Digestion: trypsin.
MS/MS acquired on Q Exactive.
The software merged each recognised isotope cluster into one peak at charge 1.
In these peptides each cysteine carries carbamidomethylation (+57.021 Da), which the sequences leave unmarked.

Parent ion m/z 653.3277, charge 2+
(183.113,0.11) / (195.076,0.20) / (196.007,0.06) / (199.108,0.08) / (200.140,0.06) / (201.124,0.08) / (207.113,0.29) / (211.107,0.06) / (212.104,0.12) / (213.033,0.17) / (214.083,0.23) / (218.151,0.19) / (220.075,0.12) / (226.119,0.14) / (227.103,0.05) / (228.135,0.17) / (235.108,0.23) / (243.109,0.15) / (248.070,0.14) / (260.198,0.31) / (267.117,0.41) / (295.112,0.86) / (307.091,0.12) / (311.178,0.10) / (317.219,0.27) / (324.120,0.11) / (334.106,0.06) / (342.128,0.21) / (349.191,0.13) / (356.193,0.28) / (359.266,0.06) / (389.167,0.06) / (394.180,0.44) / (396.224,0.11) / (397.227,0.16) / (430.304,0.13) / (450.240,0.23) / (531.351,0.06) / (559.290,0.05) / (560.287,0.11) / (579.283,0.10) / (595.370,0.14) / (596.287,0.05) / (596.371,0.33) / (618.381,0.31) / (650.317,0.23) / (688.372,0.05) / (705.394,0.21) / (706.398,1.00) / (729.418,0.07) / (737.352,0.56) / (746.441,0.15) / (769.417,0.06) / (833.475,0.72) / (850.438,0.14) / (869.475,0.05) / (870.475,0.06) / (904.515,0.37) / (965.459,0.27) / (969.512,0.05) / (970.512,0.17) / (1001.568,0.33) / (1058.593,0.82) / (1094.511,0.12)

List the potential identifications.
SCGPASQSTLGLK
Confidence in the match: high
Other possibilities: n/a

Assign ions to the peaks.
a2	220.075
int GPA	226.119
b2	248.070
y2	260.198
y3	317.219
y4	430.304
y5	531.351
y6	618.381
y7-NH3	729.418
y7	746.441
y8	833.475
y9	904.515
y10	1001.568
y11	1058.593

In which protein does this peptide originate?
Nucleolar and spindle-associated protein 1 (NUSAP1, Q9BXS6), residues 255 to 267.